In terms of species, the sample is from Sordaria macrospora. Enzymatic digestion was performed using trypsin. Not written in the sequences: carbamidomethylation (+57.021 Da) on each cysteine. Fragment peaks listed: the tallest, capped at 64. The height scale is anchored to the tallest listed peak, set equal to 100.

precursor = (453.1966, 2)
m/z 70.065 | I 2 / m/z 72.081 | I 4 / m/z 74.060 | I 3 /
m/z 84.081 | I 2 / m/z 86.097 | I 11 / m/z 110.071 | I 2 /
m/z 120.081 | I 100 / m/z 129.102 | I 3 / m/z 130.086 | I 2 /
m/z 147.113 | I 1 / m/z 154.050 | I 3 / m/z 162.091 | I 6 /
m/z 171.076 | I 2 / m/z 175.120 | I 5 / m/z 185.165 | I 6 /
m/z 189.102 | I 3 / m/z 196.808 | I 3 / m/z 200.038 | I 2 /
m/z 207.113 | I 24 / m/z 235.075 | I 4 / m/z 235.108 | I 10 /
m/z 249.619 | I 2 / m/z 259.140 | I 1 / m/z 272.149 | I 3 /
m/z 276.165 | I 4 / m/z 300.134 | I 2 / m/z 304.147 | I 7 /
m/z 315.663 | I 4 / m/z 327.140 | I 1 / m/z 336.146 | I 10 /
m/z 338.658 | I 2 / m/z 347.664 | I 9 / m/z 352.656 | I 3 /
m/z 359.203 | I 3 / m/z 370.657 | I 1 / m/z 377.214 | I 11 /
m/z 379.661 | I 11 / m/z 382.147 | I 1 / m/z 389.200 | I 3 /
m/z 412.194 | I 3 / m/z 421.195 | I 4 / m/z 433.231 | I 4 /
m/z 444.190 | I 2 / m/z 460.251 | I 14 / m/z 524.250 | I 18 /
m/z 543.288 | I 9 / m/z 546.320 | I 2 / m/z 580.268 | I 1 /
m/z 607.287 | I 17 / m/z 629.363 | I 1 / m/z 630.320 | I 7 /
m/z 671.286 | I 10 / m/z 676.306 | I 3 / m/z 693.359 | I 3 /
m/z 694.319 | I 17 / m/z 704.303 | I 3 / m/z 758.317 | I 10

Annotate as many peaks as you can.
175.12 -> y1 +R | 276.17 -> y2 +T | 377.21 -> y3 +T | 524.25 -> y4 +M[+15.9949] | 671.29 -> y5 +M[+15.9949] | 336.15 -> y5²⁺ | 758.32 -> y6 +S | 379.66 -> y6²⁺ | 235.11 -> b2 +FS | 382.15 -> b3 +M[+15.9949] | 259.14 -> y2-NH3 | 359.20 -> y3-H2O | 460.25 -> y4-CH4SO | 607.29 -> y5-CH4SO | 304.15 -> y5-CH4SO²⁺ | 327.14 -> y5-H2O²⁺ | 694.32 -> y6-CH4SO | 347.66 -> y6-CH4SO²⁺ | 370.66 -> y6-H2O²⁺ | 207.11 -> a2 | 421.20 -> p-CH4SO²⁺ | 444.19 -> p-H2O²⁺ | 235.08 -> int(SM[+15.9949]) | 74.06 -> Imm-T | 120.08 -> Imm-F

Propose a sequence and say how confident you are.
FSM[+15.9949]M[+15.9949]TTR
Est. probability: 99%

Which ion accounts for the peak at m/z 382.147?
Assignment for m/z 382.147: b3, i.e. the first 3 residues (FSM), charge 1+.